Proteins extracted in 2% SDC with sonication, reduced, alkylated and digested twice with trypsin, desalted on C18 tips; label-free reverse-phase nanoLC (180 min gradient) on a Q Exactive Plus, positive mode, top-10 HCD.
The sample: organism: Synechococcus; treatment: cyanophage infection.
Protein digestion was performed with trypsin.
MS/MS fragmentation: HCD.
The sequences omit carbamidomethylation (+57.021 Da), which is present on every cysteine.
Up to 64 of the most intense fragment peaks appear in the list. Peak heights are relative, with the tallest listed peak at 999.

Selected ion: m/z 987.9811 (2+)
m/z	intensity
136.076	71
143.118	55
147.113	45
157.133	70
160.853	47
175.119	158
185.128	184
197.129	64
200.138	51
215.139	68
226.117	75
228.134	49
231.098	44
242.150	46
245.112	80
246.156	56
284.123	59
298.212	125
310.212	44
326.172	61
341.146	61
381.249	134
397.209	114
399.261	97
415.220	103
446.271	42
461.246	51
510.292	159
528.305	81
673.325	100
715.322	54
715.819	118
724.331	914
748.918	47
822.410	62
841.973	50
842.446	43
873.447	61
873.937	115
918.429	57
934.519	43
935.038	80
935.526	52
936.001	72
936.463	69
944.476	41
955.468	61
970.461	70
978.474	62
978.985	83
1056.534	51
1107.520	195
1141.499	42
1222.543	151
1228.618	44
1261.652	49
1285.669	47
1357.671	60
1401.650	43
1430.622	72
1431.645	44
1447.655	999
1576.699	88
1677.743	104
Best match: ALLTEPQDGNNS[Formyl]FNSLAR
Assignment confidence: leaning
Next best: n/a
Measured neutral mass: 1973.948 Da
Marked peaks:
ion	m/z
a2	157.133
y1	175.119
b2	185.128
internal LT-18	197.129
internal LT	215.139
internal PQ	226.117
internal TE	231.098
y2	246.156
b3	298.212
internal PQD	341.146
b4-18	381.249
b4	399.261
y4	446.271
b5-18	510.292
b5	528.305
y13-18^2+	715.322
y13-17^2+	715.819
y13^2+	724.331
y7	822.410
y10	1107.520
y11	1222.543
y13-17	1430.622
y13	1447.655
y14	1576.699
y15	1677.743